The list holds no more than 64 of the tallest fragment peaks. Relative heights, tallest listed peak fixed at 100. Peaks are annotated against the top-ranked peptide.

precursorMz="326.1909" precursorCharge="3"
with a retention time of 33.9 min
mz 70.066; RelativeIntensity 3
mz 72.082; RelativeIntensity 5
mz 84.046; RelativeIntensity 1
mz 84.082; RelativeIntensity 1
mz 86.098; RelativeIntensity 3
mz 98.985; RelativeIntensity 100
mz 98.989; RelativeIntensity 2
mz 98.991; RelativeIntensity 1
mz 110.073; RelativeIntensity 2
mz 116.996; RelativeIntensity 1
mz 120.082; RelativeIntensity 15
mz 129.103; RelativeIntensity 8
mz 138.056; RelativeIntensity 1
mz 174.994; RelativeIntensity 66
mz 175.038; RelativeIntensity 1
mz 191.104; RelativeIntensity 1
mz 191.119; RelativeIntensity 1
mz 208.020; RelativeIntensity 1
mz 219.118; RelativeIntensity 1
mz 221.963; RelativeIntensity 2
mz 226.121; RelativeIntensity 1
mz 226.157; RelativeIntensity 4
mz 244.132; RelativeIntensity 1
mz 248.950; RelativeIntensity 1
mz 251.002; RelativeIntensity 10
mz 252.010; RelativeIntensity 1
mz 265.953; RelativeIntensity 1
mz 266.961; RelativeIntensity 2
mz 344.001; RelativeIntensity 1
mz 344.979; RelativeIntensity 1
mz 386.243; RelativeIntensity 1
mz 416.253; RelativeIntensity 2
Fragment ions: 191.104 -> y2, 416.253 -> y4, 219.118 -> b2, 191.119 -> a2, 70.066 -> imm(P), 72.082 -> imm(V), 84.082 -> imm(K-17), 120.082 -> imm(F)
Likeliest peptide: FADKVPKTA
Probability: 90%
Other contenders: none
Elemental formula: C45H73N11O13 | Theoretical neutral mass: 975.5389 Da | Intensity explained: 12% | Cleavages seen: 3 of 8 | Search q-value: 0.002 | Protein: Peptidyl-prolyl cis-trans isomerase A (PPIA, P62937) | Neutral mass: 975.551 Da | Order not fixed by the main ion series: F1-A2, D3-V5, P6-K7, T8-A9

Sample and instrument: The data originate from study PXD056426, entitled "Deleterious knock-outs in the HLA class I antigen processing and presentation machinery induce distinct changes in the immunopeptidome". Material from Homo sapiens was analysed. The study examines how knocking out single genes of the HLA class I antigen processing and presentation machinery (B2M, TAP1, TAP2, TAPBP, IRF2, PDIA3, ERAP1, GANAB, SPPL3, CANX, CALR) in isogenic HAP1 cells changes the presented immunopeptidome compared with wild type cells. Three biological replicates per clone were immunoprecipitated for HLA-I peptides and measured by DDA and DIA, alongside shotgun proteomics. Sample conditions: strain: HAP1; material: cultured cells; extract: HLA class I immunopeptides (W6/32 immunoprecipitation). Protease: none. The measurements used Q Exactive HF as the mass spectrometer and HCD for fragmentation.